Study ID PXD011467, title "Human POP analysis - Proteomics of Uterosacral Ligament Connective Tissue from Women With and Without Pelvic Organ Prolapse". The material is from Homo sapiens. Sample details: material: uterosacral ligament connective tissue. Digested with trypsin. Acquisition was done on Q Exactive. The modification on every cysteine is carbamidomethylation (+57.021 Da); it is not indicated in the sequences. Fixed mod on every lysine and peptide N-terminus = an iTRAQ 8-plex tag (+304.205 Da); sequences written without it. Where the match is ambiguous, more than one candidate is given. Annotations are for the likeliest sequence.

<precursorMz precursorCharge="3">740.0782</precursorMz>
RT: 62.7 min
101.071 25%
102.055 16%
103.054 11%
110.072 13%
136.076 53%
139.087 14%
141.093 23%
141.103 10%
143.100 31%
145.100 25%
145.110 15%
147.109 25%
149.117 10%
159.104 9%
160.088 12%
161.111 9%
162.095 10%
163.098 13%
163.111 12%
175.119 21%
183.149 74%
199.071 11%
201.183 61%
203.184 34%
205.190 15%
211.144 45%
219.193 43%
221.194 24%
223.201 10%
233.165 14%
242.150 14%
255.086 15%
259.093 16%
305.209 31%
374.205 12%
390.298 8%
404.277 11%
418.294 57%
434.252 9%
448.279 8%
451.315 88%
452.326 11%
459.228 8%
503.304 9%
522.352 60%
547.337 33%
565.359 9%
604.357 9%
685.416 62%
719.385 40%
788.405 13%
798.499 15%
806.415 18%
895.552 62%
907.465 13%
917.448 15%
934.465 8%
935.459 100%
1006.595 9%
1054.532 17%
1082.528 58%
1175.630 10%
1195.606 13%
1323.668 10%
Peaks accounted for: y1 451.32, y2 522.35, y3 685.42, y4 798.50, y5 895.55, y5 2+ 448.28, b1 418.29, b2 547.34, b3 604.36, b4 719.39, b5 806.42, b6 935.46, b7 1082.53, b8 1195.61, b9 1323.67, b5-H2O 788.41, b6-H2O 917.45, a1 390.30, a6 907.47, a7 1054.53, internal PL-CO 183.15, internal PL 211.14, internal LQ 242.15, internal PLY 374.21, imm(Q) 101.07, imm(E) 102.06, imm(Y) 136.08, whole tag 305.21
Candidates:
#1 LEGDSEFLQPLYAK | 99%
Mods: only the fixed ones; Calculated monoisotopic mass: 2217.2143 Da; Precursor mass error: -0.7 ppm; Explained intensity: 62%; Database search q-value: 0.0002; Protein match: Delta-sarcoglycan (SGCD, Q92629); Location: 78-91; Organism: Homo sapiens; Neutral mass: 2217.213 Da; Order taken from the database: none